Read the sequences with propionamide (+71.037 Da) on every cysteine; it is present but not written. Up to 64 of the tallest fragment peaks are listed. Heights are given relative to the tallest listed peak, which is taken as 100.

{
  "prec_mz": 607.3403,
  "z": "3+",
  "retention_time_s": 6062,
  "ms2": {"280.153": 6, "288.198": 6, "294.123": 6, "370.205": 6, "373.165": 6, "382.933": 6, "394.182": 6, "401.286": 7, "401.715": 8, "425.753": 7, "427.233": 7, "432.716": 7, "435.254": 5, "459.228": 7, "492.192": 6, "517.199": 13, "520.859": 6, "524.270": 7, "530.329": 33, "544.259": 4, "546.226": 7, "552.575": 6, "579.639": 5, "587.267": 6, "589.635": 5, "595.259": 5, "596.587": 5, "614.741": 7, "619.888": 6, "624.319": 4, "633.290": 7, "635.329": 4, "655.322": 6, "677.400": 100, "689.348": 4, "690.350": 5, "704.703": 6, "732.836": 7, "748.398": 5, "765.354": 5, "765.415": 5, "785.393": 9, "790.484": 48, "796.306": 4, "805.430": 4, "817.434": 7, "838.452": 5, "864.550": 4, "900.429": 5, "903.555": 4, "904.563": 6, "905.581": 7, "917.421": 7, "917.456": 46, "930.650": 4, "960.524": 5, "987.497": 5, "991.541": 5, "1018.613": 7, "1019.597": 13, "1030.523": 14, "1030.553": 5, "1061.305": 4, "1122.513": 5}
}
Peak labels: 288.198 y2, 401.286 y3, 530.329 y4, 677.400 y5, 790.484 y6, 903.555 y7, 1018.613 y8, 394.182 b3, 689.348 b6, 401.715 b7++, 917.456 b8, 459.228 b8++, 1030.523 b9, 785.393 b7-NH3, 900.429 b8-NH3, 524.270 int PPTLD
Shortlist:
* QHQPPTLDLLFELLR | almost certain
PTMs: none
Molecular formula: C84H134N22O23
Calculated mass: 1818.9992 Da
Error: -0.1 ppm
Share of listed intensity explained: 52%
Bond coverage: 9 of 14
From protein: Brefeldin A-inhibited guanine nucleotide-exchange protein 3 (ARFGEF3, Q5TH69)
Species: Homo sapiens

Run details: The specimen is from Homo sapiens. Experimental condition: material: cerebral cortex; clinical group: Alzheimer disease; extract: sarkosyl-insoluble fraction. The proteins had been digested by trypsin. Recorded on timsTOF Pro.